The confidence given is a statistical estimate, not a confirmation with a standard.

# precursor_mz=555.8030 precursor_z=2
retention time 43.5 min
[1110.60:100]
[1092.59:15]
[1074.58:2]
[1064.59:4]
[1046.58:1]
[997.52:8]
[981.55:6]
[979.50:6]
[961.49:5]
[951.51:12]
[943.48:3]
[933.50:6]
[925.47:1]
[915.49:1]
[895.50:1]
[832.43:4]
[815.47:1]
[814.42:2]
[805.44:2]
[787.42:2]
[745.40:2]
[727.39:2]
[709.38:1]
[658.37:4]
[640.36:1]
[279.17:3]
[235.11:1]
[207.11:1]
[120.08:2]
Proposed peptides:
1) EMRLKSSFL (99%)
PTMs: none | Formula: C49H83N13O14S | Precursor mass error: +1.0 ppm | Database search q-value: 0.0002 | Protein match: HLA class I histocompatibility antigen protein P5 (HCP5, Q6MZN7) | Location: 18-26
Assignments: 279.17 y2; 981.55 y8; 658.37 b5; 745.40 b6; 832.43 b7; 979.50 b8; 640.36 b5-H2O; 727.39 b6-H2O; 814.42 b7-H2O; 961.49 b8-H2O; 951.51 a8; 1110.60 parent; 120.08 imm. F

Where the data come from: Sample origin: Homo sapiens. Sample conditions: strain: C8166; material: T cell line cells; treatment: uninfected; extract: HLA class I-bound peptides (W6/32 immunoprecipitation). Note that the peptides were measured with no protease digestion. Source instrument: Orbitrap Fusion Lumos.